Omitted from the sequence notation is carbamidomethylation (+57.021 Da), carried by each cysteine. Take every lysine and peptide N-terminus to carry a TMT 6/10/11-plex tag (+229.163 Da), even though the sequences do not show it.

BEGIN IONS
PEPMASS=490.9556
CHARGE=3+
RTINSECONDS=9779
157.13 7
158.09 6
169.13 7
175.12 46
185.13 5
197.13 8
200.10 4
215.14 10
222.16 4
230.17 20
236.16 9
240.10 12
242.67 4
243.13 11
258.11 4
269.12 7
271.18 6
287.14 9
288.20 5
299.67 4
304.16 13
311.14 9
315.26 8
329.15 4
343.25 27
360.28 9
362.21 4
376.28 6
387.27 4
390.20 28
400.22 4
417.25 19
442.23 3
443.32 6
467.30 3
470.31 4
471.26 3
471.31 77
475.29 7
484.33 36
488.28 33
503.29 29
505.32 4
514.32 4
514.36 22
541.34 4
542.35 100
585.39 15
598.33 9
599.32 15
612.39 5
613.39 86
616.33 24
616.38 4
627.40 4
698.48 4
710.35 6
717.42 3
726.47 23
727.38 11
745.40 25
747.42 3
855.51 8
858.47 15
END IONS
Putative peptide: LQAALEQALER, probability 99%
Modifications: only the fixed ones | Molecular formula: C61[13C]4H112N17[15N]O20 | Calculated monoisotopic mass: 1469.8405 Da | Error: +3.0 ppm | Intensity explained: 70% | Organism: Homo sapiens | Observed mass: 1469.845 Da | Stretches of unproven order: E6-Q7
Fragment matches: [(175.12, "y1"), (304.16, "y2"), (417.25, "y3"), (488.28, "y4"), (858.47, "y7"), (343.25, "b1"), (471.31, "b2"), (542.35, "b3"), (613.39, "b4"), (726.47, "b5"), (158.09, "y1-NH3"), (287.14, "y2-NH3"), (400.22, "y3-NH3"), (471.26, "y4-NH3"), (598.33, "y5-H2O"), (599.32, "y5-NH3"), (299.67, "y5-H2O^2"), (727.38, "y6-H2O"), (315.26, "a1"), (443.32, "a2"), (514.36, "a3"), (585.39, "a4"), (698.48, "a5"), (157.13, "internal-AL-CO"), (185.13, "internal-AL"), (200.10, "internal-QA"), (215.14, "internal-LE-CO"), (240.10, "internal-EQ-H2O"), (243.13, "internal-LE"), (258.11, "internal-EQ"), (311.14, "internal-EQA-H2O"), (329.15, "internal-EQA"), (442.23, "internal-ALEQ"), (230.17, "whole tag")]

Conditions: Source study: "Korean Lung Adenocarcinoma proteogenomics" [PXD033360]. The sample is from Homo sapiens. Experimental condition: material: lung tissue; clinical group: never-smoker lung adenocarcinoma without EGFR or ALK alteration; extract: tryptic peptides, high-pH reversed-phase fraction, global proteome; fraction: 24. enzyme=trypsin. Spectra were acquired by HCD fragmentation; the instrument was Q Exactive.